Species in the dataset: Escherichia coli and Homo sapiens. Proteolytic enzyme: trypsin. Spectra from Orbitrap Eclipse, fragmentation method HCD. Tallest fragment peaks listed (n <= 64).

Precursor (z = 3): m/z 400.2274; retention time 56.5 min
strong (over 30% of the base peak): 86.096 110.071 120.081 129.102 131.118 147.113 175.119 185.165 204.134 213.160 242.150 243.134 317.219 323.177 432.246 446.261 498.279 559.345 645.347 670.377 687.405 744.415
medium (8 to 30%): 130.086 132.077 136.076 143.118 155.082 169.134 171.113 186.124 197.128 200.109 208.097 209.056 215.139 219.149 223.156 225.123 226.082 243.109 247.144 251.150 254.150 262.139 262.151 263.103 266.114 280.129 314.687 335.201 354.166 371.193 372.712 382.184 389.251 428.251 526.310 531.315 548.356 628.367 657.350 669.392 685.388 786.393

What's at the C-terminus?
R (arginine).

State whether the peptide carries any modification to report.
The answer is no.

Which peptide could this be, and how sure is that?
NQVLVFVHSR
Estimated confidence: confident, 99%
Not ruled out: n/a

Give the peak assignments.
  175.119 y1
  262.151 y2
  200.109 y3(2+)
  498.279 y4
  645.347 y5
  323.177 y5(2+)
  744.415 y6
  372.712 y6(2+)
  243.109 b2
  382.184 y3-NH3
  226.082 b2-NH3
  86.096 imm(L/I)
  110.071 imm(H)
  120.081 imm(F)
Probable co-eluting peptide: IEAVEMHLTR (3+, m/z 400.21): b2 243.134, y3 389.251, y4 526.310, y5 657.350, y6 786.393